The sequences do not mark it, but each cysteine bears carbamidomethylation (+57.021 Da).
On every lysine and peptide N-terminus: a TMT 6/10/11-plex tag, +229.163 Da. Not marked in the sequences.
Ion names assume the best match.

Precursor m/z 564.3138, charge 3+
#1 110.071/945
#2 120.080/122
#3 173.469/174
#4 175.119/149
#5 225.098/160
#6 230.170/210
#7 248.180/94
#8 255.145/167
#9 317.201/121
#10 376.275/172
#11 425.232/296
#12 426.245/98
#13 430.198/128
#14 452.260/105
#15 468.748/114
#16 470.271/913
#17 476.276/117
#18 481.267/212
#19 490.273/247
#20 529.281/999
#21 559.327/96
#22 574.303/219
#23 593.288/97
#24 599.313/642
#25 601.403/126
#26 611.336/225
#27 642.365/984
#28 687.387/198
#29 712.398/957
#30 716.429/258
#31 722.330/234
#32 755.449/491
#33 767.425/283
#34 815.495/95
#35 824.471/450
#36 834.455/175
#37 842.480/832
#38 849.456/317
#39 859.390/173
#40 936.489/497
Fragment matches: 175.119 = y1 +R, 470.271 = y4 +PTP, 599.313 = y5 +E, 712.398 = y6 +L, 849.456 = y7 +H, 425.232 = y7++, 936.489 = y8 +S, 468.748 = y8++, 317.201 = b1 +S, 529.281 = b3 +PD, 642.365 = b4 +I, 755.449 = b5 +I, 842.480 = b6 +S, 490.273 = b7++ +H, 611.336 = b9++ +LE, 255.145 = y2-NH3, 452.260 = y4-H2O, 824.471 = b6-H2O, 481.267 = b7-H2O++, 225.098 = internal-SH, 110.071 = immonium H, 230.170 = cleaved tag
Shortlist: {"SPDIISHLEPTPR": 0.99}
Modifications: only the fixed ones
Explained intensity: 78%
Protein: Uncharacterized protein (CTHT_0052820, G0SDS5)
Organism: Chaetomium thermophilum
Neutral mass: 1689.920 Da
Residues whose order the peaks leave open: P2-D3, P10-P12

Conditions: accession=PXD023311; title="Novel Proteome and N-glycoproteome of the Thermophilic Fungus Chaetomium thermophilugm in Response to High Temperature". The sample derives from Thermochaetoides thermophila. Sample details: strain: CGMCC 3.17990; material: mycelium; medium: CCM medium; time: 3 days growth; temperature: 30, 50 and 55 °C mixed in one TMT set; fraction: 1. Cleaved with trypsin. Spectra were acquired by HCD fragmentation; the instrument was Q Exactive Plus.